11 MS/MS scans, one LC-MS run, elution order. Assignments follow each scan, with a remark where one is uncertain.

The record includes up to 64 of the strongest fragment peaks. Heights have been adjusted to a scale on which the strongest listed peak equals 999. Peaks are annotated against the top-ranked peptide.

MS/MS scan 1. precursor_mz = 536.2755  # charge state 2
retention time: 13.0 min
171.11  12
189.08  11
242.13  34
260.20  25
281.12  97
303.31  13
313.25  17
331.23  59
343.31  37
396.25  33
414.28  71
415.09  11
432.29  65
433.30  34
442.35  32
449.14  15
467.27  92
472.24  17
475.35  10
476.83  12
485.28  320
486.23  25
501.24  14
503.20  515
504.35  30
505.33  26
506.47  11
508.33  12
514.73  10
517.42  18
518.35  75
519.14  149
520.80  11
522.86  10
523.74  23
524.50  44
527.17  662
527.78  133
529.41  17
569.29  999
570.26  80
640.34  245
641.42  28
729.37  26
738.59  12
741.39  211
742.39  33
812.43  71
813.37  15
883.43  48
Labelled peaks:
343.31	y3+
472.24	y4+
569.29	y5+
640.34	y6+
741.39	y7+
812.43	y8+
883.43	y9+
442.35	y9++
260.20	b3+
331.23	b4+
432.29	b5+
503.20	b6+
729.37	b8+
242.13	b3-H2O+
414.28	b5-H2O+
485.28	b6-H2O+
527.17	prec-H2O++
415.09	b5-H2O+ 13C
486.23	b6-H2O+ 13C
504.35	b6+ 13C
570.26	y5+ 13C
641.42	y6+ 13C
742.39	y7+ 13C
813.37	y8+ 13C
Hits:
#1 TSAATAPEPAR - very high, 99%
Mods: none; Cleavage: one end was not made by the enzyme

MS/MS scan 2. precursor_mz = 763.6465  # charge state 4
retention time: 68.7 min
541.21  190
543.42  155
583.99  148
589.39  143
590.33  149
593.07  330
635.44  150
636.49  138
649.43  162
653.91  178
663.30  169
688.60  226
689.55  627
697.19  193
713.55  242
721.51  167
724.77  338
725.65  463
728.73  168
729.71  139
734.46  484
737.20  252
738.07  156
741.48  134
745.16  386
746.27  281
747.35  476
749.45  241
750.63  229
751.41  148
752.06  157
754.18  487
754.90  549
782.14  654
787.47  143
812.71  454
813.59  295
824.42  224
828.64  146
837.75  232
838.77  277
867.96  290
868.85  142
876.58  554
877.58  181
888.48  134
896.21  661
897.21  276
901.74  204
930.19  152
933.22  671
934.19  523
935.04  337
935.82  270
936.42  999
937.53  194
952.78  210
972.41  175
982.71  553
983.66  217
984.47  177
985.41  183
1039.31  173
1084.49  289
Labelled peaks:
541.21	y5+
689.55	y13++
724.77	y14++
782.14	y15++
838.77	y16++
896.21	y17++
952.78	y18++
888.48	b7+
745.16	b13++
837.75	b15++ or b23+++
Hits:
#1 KIYQNIQDGSLDLNAAESGVQHKPATPR as its M+1 isotope - high, 85%
Mods: none; Protein's organism: Magallana gigas

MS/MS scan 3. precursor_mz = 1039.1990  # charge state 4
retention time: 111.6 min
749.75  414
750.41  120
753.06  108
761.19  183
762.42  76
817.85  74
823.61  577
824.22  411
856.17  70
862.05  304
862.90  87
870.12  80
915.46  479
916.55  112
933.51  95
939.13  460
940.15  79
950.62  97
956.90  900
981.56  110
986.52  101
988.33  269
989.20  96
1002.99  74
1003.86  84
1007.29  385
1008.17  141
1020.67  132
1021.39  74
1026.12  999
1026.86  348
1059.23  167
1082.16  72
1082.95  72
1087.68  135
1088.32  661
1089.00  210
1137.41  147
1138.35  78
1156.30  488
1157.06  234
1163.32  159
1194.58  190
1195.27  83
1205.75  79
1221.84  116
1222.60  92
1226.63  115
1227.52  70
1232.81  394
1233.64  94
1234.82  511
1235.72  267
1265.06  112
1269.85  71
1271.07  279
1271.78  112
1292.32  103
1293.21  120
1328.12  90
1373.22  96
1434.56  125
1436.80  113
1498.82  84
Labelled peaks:
950.62	y16++
862.05	y22+++
915.46	y23+++
939.13	y24+++
988.33	y25+++
1088.32	y28+++
1137.41	y29+++
1156.30	y30+++
1232.81	y32+++
1271.07	y33+++
1234.82	y21++ or b23-H2O++
Hits:
#1 GASQDNDGFSVNFAC[Carbamidomethyl]DPDNENC[Carbamidomethyl]AFHFNPRPN[Deamidated]EGVVVR - very low, 15%
#2 GASQDNDGFSVNFAC[Carbamidomethyl]DPDNEN[Deamidated]C[Carbamidomethyl]AFHFNPRPNEGVVVR - very low, 10%
#3 GASQDNDGFSVNFAC[Carbamidomethyl]DPDNENC[Carbamidomethyl]AFHFN[Deamidated]PRPNEGVVVR - very low, 10%
#4 GASQDNDGFSVN[Deamidated]FAC[Carbamidomethyl]DPDNENC[Carbamidomethyl]AFHFNPRPNEGVVVR - very low, 10%
Too few site-determining ions to place the modification firmly.

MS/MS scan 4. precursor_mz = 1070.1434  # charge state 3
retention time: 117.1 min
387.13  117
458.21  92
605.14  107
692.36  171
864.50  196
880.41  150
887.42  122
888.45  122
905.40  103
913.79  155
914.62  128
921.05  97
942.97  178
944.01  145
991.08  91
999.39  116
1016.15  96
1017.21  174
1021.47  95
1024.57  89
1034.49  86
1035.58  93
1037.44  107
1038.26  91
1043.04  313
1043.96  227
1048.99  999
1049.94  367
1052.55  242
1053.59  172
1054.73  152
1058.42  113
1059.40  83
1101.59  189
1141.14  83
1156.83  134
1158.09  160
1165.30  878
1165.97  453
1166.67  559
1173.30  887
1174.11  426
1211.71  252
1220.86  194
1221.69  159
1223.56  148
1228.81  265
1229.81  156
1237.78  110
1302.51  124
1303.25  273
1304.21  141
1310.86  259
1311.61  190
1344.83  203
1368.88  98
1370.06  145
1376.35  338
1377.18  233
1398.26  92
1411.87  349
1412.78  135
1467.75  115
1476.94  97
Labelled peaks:
1223.56	y10+
942.97	y17++
999.39	y18++
1165.30	y21++
1302.51	y23++
1376.35	y24++
1411.87	y25++
387.13	b3+
458.21	b4+
605.14	b5+
880.41	b7+
Hits:
#1 C[Carbamidomethyl]PEAM[Oxidation]FQPSFLGMESSGIHETTYNSIMK - low, 45%
#2 C[Carbamidomethyl]PEAM[Oxidation]FQPSFLGMESSGLHETTYNSIMK - low, 45%
Mass alone cannot separate the I and L versions.

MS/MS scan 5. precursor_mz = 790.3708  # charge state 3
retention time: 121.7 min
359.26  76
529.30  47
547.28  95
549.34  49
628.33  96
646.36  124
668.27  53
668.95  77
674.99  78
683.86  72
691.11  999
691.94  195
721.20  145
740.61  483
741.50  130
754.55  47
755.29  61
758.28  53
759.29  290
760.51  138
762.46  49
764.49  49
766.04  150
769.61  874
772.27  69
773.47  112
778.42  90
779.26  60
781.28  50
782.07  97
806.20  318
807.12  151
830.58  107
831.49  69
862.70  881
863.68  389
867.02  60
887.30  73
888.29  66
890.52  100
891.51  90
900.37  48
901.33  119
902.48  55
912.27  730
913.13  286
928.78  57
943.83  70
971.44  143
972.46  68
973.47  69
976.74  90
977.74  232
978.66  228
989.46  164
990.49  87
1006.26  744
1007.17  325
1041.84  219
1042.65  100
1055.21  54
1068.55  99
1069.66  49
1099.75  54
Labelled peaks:
971.44	y8+
691.11	y12++
740.61	y13++
806.20	y14++
862.70	y15++
912.27	y16++
977.74	y17++
1006.26	y18++
1041.84	y19++
359.26	b4+
547.28	b6+
646.36	b7+
759.29	b8+
890.52	b9+
989.46	b10+
628.33	b7-H2O+
1068.55	y9+ or b20++
990.49	b10+ 13C
Hits:
#1 N[Deamidated]GDAGMVLMVPSKPMC[Carbamidomethyl]VEAFSK - high, 85%
Mods: deamidation on N1 and carbamidomethylation on C16

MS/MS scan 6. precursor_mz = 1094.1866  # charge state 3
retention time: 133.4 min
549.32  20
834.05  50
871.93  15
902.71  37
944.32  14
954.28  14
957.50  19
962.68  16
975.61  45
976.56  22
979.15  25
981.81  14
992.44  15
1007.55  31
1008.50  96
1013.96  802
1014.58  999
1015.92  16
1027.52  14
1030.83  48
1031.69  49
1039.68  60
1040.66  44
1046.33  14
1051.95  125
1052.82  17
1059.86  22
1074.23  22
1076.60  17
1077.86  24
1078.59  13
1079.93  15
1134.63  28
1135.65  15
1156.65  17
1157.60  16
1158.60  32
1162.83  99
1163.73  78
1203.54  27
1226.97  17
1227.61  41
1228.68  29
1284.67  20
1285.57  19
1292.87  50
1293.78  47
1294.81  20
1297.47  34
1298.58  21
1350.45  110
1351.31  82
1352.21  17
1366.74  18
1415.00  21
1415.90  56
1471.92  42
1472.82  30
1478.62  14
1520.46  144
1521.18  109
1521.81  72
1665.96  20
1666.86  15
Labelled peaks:
1134.63	y11+
1297.47	y12+
1665.96	y16+
1039.68	y19++
1162.83	y21++
1292.87	y23++
1350.45	y24++
1415.00	y25++
1471.92	y26++
1520.46	y27++
1013.96	y27+++
1051.95	y28+++
1203.54	b11+
1074.23	b19++
1135.65	y11+ 13C
1298.58	y12+ 13C
1666.86	y16+ 13C
Hits:
#1 AGLPNEDMEFVQFHPTGIYGAGC[Propionamide]LITEGSR - moderate, 70%

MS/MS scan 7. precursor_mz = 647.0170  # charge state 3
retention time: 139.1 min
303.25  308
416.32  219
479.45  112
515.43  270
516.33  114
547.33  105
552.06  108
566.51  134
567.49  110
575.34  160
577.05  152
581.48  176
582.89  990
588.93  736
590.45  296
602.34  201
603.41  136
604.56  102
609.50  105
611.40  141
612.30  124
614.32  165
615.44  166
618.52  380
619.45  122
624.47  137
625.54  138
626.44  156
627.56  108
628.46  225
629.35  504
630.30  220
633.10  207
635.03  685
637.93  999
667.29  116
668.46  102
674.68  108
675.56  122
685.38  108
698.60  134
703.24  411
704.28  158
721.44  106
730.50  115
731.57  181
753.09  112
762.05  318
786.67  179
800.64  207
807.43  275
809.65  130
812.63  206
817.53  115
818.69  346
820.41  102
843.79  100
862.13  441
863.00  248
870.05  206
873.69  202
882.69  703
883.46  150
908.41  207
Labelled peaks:
303.25	y2+
416.32	y3+
515.43	y4+
807.43	y6+
908.41	y7+
618.52	y10++
547.33	b5+
703.24	b7+
566.51	b11++
762.05	b14++
818.69	b15++
685.38	b7-H2O+
882.69	y15++ or b16++
516.33	y4+ 13C
704.28	b7+ 13C
Hits:
#1 SSPQFGVTLLTYEVLQR as its M+1 isotope - very high, 99%
Mods: none

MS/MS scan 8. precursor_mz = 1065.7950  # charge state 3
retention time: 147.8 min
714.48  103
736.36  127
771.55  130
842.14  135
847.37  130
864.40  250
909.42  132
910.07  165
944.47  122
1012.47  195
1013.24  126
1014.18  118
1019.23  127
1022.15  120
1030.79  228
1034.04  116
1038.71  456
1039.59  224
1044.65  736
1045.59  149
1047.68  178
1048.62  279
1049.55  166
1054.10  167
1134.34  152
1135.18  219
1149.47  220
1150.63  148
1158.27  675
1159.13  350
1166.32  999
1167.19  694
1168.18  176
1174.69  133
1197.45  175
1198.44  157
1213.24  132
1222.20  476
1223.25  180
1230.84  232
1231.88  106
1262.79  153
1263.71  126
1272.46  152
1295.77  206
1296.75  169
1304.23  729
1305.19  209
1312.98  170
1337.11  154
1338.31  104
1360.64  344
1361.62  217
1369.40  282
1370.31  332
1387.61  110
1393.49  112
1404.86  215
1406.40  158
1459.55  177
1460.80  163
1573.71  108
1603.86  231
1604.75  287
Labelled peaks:
1166.32	y21++
1230.84	y22++
1304.23	y23++
736.36	b6+
864.40	b7+
1048.62	b9+
1459.55	b26++
1360.64	y24-H2O++
847.37	b7-NH3+
944.47	y8+ or y17++
1049.55	b9+ 13C
Hits:
#1 C[Carbamidomethyl]PEAMFQPSFLGM[Oxidation]ESSGIHETSYN[Deamidated]SIMK - very low, 35%
#2 C[Carbamidomethyl]PEAMFQPSFLGMESSGIHETSYN[Deamidated]SIM[Oxidation]K - very low, 20%
Too few site-determining ions to place the modification firmly.

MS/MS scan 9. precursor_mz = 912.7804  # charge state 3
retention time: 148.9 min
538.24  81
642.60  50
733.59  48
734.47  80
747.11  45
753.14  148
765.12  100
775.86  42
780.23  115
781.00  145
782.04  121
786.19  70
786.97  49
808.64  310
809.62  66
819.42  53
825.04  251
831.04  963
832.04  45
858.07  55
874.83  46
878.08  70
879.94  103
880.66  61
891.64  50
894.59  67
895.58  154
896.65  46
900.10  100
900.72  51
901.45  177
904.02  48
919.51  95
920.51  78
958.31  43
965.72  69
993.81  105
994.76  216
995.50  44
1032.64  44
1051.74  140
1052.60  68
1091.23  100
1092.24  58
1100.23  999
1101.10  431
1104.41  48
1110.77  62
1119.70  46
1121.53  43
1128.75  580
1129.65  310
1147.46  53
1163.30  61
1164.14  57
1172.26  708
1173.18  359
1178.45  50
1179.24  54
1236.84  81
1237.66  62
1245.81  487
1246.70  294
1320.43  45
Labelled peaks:
919.51	y8+
1032.64	y9+
1147.46	y10+
765.12	y13++
808.64	y14++
858.07	y15++
965.72	y17++
993.81	y18++
1051.74	y19++
1100.23	y20++
1128.75	y21++
753.14	y21+++
1172.26	y22++
1245.81	y23++
831.04	y23+++
879.94	y24+++
538.24	b5+
1121.53	b11+
901.45	y8-H2O+
1091.23	y20-H2O++
1236.84	y23-H2O++
Hits:
#1 VFFSGPN[Deamidated]GNTVSPFHDIPLFANTEK - moderate, 70%
#2 VFFSGPNGN[Deamidated]TVSPFHDIPLFANTEK - very low, 25%
Too few site-determining ions to place the modification firmly.

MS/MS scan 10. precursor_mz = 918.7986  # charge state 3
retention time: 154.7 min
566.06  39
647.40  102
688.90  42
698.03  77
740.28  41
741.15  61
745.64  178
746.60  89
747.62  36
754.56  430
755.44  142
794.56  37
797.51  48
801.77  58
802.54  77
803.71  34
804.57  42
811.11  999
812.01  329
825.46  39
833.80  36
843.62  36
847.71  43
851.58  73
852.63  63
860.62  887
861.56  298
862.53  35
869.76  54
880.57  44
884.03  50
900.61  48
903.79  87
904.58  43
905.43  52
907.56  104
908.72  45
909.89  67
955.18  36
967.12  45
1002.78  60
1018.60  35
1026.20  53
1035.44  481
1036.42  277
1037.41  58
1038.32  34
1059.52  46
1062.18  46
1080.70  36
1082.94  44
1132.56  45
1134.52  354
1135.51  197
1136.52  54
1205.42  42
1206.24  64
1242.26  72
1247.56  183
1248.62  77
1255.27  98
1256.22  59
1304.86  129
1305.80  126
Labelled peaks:
1035.44	y9+
1134.52	y10+
1247.56	y11+
1062.18	y18++
647.40	b10++
754.56	b12++
811.11	b13++
860.62	b14++
1255.27	b21++
1304.86	b22++
1036.42	y9+ 13C
1135.51	y10+ 13C
1248.62	y11+ 13C
Hits:
#1 C[Carbamidomethyl]KD[Methyl]DVFTHLYTLIVNPDNSYVVK - low, 40%
#2 C[Carbamidomethyl]KDD[Methyl]VFTHLYTLIVNPDNSYVVK - low, 40%
#3 C[Carbamidomethyl]K[Methyl]DDVFTHLYTLIVNPDNSYVVK - very low, 10%
Too few site-determining ions to place the modification firmly.

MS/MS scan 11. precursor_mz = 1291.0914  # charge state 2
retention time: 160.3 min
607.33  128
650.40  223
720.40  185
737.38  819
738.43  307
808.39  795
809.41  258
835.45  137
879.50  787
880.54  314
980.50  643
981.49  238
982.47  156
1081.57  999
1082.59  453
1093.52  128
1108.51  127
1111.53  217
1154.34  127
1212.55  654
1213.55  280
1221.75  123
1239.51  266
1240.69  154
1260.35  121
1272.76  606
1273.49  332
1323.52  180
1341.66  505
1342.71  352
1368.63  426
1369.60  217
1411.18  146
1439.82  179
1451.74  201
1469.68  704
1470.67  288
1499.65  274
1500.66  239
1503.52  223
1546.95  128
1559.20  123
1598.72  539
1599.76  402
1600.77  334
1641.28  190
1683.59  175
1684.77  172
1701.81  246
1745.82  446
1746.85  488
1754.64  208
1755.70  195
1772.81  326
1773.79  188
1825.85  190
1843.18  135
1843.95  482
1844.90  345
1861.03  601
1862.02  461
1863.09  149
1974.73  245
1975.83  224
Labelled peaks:
650.40	y6+
737.38	y7+
808.39	y8+
879.50	y9+
980.50	y10+
1081.57	y11+
1212.55	y12+
1341.66	y13+
1469.68	y14+
1598.72	y15+
1745.82	y16+
1861.03	y17+
1154.34	y21++
607.33	b5+
720.40	b6+
835.45	b7+
982.47	b8+
1111.53	b9+
1239.51	b10+
1368.63	b11+
1499.65	b12+
1701.81	b14+
1772.81	b15+
1843.95	b16+
1451.74	y14-H2O+
1093.52	b9-H2O+
1825.85	b16-H2O+
738.43	y7+ 13C
809.41	y8+ 13C
880.54	y9+ 13C
981.49	y10+ 13C
1082.59	y11+ 13C
1213.55	y12+ 13C
1240.69	b10+ 13C
1342.71	y13+ 13C
1369.60	b11+ 13C
1470.67	y14+ 13C
1500.66	b12+ 13C
1599.76	y15+ 13C
1746.85	y16+ 13C
1773.79	b15+ 13C
1844.90	b16+ 13C
1862.02	y17+ 13C
Hits:
#1 LC[Carbamidomethyl]YVALDFEQEMTTAASSSSLEK as its M+1 isotope - high, 90%
Mods: carbamidomethylation on C2

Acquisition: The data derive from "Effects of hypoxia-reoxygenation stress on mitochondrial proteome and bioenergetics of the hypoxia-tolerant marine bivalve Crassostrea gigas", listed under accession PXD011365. Species: Magallana gigas. Proteins were subjected to digestion with trypsin. Fragmentation: CID. Expect fragment mass errors of up to 0.5 m/z.